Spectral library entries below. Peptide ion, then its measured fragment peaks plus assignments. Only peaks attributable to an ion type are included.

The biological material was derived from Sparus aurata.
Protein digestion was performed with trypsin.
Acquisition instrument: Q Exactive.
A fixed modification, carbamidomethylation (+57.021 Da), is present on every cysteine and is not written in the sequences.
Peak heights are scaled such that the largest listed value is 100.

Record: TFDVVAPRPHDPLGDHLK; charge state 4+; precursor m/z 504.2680
mz=147.112 int=24.9 [y1]
mz=221.127 int=100.0 [a2]
mz=228.133 int=6.5 [y6^3]
mz=249.122 int=14.3 [b2]
mz=260.196 int=15.0 [y2]
mz=314.170 int=7.6 [int. DVV]
mz=364.148 int=6.0 [b3]
mz=390.223 int=7.7 [y7^2]
mz=397.254 int=8.9 [y3]
mz=520.248 int=5.5 [int. PLGDH]
mz=569.301 int=12.5 [y5]
mz=603.297 int=16.2 [int. PRPHD]
mz=633.331 int=6.9 [int. PLGDHL]
mz=691.367 int=16.2 [y12^2]
mz=726.885 int=16.5 [y13^2]
mz=727.387 int=18.0 [y13^2+i]
mz=767.911 int=4.4 [y14-17^2]
mz=776.419 int=21.3 [y14^2]
mz=779.436 int=23.1 [y7]
Conf.: firm